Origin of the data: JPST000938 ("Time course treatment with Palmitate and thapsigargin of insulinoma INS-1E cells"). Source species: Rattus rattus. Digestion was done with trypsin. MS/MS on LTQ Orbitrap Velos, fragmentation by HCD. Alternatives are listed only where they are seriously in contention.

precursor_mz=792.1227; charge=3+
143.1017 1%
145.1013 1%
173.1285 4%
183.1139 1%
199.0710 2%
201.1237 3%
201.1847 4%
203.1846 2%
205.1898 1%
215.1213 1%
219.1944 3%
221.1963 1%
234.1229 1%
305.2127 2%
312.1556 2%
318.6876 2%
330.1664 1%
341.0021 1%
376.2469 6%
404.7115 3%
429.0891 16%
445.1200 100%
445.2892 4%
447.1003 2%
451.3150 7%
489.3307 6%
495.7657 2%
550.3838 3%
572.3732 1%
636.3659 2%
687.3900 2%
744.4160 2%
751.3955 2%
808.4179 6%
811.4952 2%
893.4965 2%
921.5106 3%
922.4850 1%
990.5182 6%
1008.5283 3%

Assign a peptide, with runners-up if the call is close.
#1 (+304.21)-ALM(+15.99)DGLSLESLLNFVK(+304.21), probability 0.99

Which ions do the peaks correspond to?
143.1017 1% none
145.1013 1% none
173.1285 4% none
183.1139 1% none
199.0710 2% none
201.1237 3% none
201.1847 4% none
203.1846 2% none
205.1898 1% none
215.1213 1% none
219.1944 3% none
221.1963 1% none
234.1229 1% none
305.2127 2% tag ion
312.1556 2% SLE-H2O internal
318.6876 2% none
330.1664 1% SLE internal
341.0021 1% none
376.2469 6% b1
404.7115 3% none
429.0891 16% none
445.1200 100% none
445.2892 4% none
447.1003 2% none
451.3150 7% y1
489.3307 6% b2
495.7657 2% none
550.3838 3% y2
572.3732 1% b3-CH4SO
636.3659 2% b3
687.3900 2% b4-CH4SO
744.4160 2% b5-CH4SO
751.3955 2% b4
808.4179 6% b5
811.4952 2% y4
893.4965 2% none
921.5106 3% none
922.4850 1% none
990.5182 6% b7-H2O
1008.5283 3% b7

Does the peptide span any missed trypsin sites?
None were missed.

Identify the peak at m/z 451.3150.
The signal at m/z 451.3150 is annotated y1: the last residue (K), charge 1+.

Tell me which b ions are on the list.
b1, b2, b3, b4, b5 and b7.

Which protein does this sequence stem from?
Nardilysin (Nrdc, P47245, Rattus norvegicus), residues 845 to 860.